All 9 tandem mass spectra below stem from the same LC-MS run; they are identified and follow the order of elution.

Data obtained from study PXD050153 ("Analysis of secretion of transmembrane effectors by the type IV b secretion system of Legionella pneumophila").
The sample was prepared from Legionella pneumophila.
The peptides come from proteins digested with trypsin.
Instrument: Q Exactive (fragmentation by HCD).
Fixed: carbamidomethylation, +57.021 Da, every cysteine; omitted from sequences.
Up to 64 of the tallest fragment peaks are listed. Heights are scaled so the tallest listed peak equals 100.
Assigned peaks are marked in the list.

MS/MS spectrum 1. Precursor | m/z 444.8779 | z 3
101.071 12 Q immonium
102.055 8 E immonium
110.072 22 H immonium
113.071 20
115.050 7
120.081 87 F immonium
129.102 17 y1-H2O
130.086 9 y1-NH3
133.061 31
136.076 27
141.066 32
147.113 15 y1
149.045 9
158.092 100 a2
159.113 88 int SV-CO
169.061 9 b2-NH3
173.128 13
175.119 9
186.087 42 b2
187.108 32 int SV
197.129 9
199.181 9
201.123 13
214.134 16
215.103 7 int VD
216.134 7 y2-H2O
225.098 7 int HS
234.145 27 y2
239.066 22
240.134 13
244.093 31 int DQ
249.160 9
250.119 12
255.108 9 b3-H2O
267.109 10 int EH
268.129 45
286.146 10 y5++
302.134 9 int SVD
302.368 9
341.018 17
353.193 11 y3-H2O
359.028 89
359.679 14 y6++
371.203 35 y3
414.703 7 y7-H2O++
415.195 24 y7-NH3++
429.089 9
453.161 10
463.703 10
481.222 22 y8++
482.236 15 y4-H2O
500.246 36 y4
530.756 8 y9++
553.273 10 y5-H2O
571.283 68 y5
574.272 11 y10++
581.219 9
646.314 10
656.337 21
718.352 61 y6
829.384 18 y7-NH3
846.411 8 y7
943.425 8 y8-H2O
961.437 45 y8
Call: NASVDQFAEHSK
Estimated probability: 99%
Precursor error: +1.0 ppm
Residues whose order the peaks leave open: N1-A2

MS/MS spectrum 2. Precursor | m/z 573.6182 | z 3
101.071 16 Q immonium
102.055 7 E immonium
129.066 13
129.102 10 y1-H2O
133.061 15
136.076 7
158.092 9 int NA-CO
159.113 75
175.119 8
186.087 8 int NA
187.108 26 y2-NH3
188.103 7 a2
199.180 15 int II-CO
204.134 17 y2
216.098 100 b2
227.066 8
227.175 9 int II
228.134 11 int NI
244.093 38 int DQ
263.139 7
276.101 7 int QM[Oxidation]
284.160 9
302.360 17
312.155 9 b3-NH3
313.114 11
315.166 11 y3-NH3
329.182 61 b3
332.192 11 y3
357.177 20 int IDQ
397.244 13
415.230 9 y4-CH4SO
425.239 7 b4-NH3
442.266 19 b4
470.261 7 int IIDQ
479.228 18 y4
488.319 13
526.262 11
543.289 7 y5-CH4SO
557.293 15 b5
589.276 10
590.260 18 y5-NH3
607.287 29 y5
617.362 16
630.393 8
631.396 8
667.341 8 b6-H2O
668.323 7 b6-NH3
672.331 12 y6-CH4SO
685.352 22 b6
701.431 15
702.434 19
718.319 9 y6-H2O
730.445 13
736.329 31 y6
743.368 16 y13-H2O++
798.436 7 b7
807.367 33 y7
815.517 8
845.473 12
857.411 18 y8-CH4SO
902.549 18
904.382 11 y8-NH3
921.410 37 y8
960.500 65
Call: TNIIDQINAEQM[Oxidation]QGK
Estimated probability: 99%
Precursor error: +1.3 ppm
Protein: Large ribosomal subunit protein bL19 (rplS, Q5ZYH7)
Protein positions: 2-16
Residues whose order the peaks leave open: T1-N2, G14-K15

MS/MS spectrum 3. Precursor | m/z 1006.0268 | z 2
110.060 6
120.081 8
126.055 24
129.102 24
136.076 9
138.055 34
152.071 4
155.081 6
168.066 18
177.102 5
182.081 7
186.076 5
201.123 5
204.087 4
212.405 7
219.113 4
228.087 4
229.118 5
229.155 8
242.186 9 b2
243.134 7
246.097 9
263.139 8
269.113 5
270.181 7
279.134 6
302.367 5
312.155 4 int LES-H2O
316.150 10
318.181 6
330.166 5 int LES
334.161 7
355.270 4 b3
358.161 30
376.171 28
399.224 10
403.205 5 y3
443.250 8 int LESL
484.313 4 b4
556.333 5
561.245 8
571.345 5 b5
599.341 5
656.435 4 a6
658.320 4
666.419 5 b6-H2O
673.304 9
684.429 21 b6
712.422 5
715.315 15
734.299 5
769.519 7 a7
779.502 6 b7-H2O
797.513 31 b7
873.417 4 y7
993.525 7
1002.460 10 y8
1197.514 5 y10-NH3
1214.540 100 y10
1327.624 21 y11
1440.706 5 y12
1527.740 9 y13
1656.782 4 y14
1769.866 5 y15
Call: IKLESLLPDEENQVNNR
Estimated probability: 99%
Precursor error: +0.4 ppm
Protein: ABC transporter substrate-binding protein (JBJ86_14380, A0AAN5T1Y5)
Protein positions: 161-177
Residues whose order the peaks leave open: I1-K2, P8-D9, E11-V14, N15-R17

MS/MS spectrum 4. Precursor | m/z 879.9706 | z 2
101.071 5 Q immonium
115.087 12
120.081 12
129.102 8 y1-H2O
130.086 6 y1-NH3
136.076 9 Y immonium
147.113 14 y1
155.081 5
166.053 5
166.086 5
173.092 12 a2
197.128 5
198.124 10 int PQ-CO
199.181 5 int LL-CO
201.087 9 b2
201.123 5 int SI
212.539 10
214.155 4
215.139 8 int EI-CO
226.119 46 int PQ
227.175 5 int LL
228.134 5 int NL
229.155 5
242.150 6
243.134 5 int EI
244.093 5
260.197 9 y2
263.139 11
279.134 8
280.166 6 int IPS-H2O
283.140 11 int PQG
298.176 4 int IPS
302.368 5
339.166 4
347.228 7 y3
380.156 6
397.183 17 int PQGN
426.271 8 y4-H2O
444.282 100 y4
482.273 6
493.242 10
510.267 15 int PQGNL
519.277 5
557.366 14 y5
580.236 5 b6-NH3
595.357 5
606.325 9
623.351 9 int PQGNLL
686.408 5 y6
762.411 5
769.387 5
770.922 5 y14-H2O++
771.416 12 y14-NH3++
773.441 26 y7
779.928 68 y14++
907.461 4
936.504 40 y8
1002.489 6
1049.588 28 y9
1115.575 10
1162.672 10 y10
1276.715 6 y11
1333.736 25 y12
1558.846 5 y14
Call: AEPQGNLLYSEIPSIK
Estimated probability: 99%
Precursor error: +3.8 ppm
Residues whose order the peaks leave open: A1-E2, P3-Q4

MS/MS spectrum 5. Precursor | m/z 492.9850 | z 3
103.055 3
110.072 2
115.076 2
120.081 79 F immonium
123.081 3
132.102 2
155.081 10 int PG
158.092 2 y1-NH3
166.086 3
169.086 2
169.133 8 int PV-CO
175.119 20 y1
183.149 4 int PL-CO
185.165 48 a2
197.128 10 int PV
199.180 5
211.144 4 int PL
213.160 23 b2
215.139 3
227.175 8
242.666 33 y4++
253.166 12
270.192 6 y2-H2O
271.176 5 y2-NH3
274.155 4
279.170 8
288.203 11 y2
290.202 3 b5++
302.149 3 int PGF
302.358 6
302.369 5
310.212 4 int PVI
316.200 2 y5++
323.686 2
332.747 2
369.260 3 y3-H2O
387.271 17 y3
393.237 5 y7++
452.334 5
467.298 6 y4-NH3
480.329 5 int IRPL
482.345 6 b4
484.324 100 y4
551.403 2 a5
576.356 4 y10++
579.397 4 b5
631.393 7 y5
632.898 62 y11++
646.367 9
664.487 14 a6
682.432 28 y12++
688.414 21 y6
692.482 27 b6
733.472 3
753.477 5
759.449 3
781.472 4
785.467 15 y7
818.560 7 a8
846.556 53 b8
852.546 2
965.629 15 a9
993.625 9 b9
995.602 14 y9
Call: IVIRPLPGFPVIR
Estimated probability: 99%
Precursor error: -0.6 ppm
Residues whose order the peaks leave open: none

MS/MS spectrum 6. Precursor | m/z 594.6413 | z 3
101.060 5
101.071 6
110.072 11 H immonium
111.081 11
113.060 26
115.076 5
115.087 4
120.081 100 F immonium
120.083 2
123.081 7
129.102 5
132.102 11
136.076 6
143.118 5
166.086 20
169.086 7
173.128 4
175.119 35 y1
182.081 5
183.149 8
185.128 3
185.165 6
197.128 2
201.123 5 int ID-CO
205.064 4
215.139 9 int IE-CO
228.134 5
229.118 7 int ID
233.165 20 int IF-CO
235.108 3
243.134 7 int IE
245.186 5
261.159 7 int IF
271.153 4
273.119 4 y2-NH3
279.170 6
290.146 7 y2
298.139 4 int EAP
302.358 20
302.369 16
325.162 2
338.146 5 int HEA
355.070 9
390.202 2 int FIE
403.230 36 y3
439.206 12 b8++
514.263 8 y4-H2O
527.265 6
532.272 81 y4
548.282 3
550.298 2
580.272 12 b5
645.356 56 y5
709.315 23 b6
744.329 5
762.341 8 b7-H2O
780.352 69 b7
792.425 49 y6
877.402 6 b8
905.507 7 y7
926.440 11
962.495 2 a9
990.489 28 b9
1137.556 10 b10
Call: DDVLHEAPIFIEIDR
Estimated probability: 99%
Precursor error: +1.4 ppm
Residues whose order the peaks leave open: D1-H5

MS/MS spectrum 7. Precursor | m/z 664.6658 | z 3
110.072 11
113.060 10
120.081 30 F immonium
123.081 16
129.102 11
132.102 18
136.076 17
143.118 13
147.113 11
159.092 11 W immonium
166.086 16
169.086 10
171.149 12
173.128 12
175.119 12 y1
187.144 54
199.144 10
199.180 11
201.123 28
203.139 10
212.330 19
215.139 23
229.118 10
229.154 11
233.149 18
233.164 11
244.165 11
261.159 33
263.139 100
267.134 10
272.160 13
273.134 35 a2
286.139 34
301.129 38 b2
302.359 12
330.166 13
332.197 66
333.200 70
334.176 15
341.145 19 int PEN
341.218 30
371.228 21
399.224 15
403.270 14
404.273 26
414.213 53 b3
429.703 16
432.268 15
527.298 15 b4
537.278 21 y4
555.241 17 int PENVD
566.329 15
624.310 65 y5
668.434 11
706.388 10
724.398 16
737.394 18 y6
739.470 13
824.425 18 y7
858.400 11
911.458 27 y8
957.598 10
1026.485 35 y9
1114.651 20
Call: NWILPENVDSSLSSQFR
Estimated probability: 99%
Precursor error: +0.4 ppm
Residues whose order the peaks leave open: N1-W2, P5-V8, S14-F16

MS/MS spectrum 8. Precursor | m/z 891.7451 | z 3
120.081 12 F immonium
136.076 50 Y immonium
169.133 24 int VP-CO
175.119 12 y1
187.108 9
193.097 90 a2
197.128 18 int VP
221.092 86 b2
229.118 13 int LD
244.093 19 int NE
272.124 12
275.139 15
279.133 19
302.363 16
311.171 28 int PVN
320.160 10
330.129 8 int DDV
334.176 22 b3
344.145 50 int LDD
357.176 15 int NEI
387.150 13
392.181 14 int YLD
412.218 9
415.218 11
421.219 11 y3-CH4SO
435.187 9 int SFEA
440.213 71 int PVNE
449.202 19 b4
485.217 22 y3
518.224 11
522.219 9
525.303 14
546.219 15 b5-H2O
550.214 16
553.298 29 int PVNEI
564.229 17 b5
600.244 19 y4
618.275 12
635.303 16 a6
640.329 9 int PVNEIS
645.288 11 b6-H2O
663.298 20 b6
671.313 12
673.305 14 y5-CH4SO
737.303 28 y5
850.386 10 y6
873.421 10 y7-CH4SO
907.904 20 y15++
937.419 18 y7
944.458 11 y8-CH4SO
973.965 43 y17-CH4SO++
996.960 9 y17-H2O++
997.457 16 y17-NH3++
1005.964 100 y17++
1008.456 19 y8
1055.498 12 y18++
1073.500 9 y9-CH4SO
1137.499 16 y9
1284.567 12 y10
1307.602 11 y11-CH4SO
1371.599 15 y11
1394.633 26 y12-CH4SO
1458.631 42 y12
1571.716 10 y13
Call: GYLDDVPVNEISSFEASLHDYM[Oxidation]R
Estimated probability: 99%
Precursor error: +2.6 ppm
Protein: ATP synthase subunit alpha 2 (atpA2, Q5ZR99)
Protein positions: 458-480
Residues whose order the peaks leave open: G1-Y2, P7-V8, N9-E10, Y21-M22

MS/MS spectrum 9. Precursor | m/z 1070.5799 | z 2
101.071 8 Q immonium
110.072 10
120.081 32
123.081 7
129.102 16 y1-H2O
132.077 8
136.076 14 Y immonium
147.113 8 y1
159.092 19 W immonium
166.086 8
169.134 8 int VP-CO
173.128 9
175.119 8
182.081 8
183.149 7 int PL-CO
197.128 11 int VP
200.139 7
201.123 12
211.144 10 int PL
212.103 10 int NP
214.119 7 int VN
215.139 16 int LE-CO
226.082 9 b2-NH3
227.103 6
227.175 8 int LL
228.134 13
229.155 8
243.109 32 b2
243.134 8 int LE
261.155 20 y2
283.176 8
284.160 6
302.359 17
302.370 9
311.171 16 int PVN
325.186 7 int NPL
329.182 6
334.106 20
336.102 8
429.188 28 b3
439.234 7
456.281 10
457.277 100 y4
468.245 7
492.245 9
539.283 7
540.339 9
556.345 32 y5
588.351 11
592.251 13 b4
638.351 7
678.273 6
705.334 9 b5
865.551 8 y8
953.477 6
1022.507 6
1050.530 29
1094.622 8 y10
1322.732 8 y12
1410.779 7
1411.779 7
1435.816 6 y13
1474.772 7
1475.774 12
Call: NQWYLLEVDNPLVVPVNK
Estimated probability: 99%
Precursor error: +4.1 ppm
Residues whose order the peaks leave open: N1-Q2, E7-V8, D9-N10, P11-V13, P15-V16